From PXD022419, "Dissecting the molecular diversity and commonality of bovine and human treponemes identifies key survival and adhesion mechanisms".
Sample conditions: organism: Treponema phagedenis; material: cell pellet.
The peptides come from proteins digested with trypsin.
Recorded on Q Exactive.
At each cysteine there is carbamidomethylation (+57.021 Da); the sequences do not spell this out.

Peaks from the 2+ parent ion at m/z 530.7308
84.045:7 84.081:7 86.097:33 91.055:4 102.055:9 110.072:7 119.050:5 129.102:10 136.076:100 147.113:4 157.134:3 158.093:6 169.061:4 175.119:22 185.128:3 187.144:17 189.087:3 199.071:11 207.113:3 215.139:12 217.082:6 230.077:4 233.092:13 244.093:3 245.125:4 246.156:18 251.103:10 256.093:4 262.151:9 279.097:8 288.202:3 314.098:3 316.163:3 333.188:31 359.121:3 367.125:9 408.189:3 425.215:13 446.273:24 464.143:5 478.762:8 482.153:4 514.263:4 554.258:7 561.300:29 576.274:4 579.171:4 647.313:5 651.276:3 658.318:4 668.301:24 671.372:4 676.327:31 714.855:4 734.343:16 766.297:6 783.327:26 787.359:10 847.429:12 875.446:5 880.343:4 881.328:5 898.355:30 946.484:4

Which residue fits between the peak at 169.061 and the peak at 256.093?
Between the peaks lies a gap of 87.032, matching serine (S), for which the residue mass is 87.032.

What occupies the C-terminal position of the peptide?
The residue is arginine (R).

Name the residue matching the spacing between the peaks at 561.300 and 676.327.
For a gap of 115.027, the match is aspartate (D), with residue mass 115.027.

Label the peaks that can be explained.
175.119 -> y1 +R; 246.156 -> y2 +A; 333.188 -> y3 +S; 446.273 -> y4 +L; 561.300 -> y5 +D; 676.327 -> y6 +D; 169.061 -> b2 +[Gln->pyro-Glu]-QG; 256.093 -> b3 +S; 158.093 -> y1-NH3; 316.163 -> y3-NH3; 658.318 -> y6-H2O; 787.359 -> y7-H2O; 367.125 -> b4-H2O; 482.153 -> b5-H2O; 84.045 -> a1; 86.097 -> imm. L/I; 102.055 -> imm. E

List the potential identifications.
[Gln->pyro-Glu]-QGSEDDLSAR
Certainty: almost certain, 99%

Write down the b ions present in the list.
b2 and b3.

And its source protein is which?
Protein translocase subunit SecD (secD, A0A0B7H0V4, Treponema phagedenis), residues 67 to 76.

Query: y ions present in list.
y1, y2, y3, y4, y5 and y6.